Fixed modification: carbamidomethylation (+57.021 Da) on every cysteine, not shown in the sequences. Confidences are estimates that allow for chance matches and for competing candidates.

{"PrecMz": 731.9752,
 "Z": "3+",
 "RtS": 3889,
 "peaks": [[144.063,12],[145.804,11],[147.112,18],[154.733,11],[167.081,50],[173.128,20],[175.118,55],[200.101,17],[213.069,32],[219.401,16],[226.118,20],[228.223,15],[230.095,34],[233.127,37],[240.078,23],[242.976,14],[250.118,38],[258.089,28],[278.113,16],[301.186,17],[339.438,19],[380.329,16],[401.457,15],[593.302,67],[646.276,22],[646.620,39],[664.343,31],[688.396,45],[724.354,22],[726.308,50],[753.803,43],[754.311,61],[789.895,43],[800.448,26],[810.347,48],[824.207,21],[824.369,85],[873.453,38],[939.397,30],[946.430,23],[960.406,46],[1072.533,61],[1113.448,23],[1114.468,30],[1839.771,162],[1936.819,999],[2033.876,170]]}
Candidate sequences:
* CPPGYIGLSCQDCAPGYTR plus a sodium ion in place of a proton (+21.982 Da), site not determined	0.90
Taxon: Homo sapiens | Observed mass: 2192.904 Da
Peaks accounted for: 175.12: y1 | 226.12: int(APG) | 230.10: a2 | 240.08: b2-H2O | 258.09: b2 | 593.30: y5 | 646.28: y17^3 | 664.34: y6 | 753.80: y13^2 | 754.31: y13^2 M+1 | 810.35: y14^2 | 824.37: y7 | 960.41: y17-NH3^2 | 1839.77: y16 | 1936.82: y17 | 2033.88: y18

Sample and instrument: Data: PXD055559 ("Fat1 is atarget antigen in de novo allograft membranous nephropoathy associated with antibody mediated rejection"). The sample analysed here came from Homo sapiens. Experimental condition: material: kidney allograft glomeruli (laser-microdissected, FFPE). Digestion of the proteins employed trypsin. The peptides were measured on Q Exactive.